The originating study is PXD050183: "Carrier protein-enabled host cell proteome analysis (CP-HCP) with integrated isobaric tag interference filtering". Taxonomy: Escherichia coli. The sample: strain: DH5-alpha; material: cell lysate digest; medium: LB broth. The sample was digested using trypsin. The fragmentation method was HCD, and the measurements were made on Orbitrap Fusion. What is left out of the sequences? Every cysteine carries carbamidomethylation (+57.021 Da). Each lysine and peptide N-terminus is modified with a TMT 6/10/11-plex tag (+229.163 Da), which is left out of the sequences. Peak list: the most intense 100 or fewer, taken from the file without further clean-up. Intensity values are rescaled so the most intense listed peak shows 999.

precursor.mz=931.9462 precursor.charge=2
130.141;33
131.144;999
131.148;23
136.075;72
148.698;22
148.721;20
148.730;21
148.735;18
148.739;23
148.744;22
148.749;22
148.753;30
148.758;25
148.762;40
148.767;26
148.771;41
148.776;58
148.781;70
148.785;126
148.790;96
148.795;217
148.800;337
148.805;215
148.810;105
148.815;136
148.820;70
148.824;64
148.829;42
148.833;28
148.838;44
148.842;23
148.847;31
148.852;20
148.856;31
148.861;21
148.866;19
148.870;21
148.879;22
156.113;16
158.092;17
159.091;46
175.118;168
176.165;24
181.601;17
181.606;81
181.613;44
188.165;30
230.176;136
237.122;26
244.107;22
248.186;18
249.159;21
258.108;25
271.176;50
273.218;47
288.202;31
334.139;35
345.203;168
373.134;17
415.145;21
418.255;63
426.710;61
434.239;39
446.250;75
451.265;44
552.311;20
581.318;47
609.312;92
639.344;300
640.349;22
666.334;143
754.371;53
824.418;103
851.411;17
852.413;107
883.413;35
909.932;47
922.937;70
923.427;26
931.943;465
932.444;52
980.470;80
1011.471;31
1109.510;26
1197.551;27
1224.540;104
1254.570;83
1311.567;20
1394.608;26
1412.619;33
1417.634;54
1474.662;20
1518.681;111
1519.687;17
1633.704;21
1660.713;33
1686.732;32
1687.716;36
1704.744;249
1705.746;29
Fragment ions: 175.118 y1, 288.202 y2, 451.265 y3, 552.311 y4, 639.344 y5, 754.371 y6, 883.413 y7, 1011.471 y8, 1197.551 y9, 1254.570 y10, 1417.634 y11, 1518.681 y12, 609.312 b3, 666.334 b4, 852.413 b5, 980.470 b6, 1109.510 b7, 1224.540 b8, 1311.567 b9, 1412.619 b10, 158.092 y1-NH3, 271.176 y2-NH3, 434.239 y3-NH3, 1394.608 b10-H2O, 581.318 a3, 922.937 precursor-H2O²⁺, 923.427 precursor-NH3²⁺, 931.943 precursor²⁺, 244.107 internal GW, 258.108 internal QE, 373.134 internal QED, 136.075 imm(Y), 159.091 imm(W), 130.141 tag reporter, 131.144 tag reporter, 131.148 tag reporter, 640.349 y5 isotope, 932.444 precursor²⁺ isotope, 1519.687 y12 isotope
Possible sequences:
  DTYGWQEDSTYIR, probability 99%
Theoretical neutral mass: 1861.8685 Da
Matched intensity: 50%
Backbone bonds with an ion: 12 of 12
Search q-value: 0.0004
From protein: Aconitate hydratase A (acnA, P25516)
Protein positions: 629-641
Taxon: Escherichia coli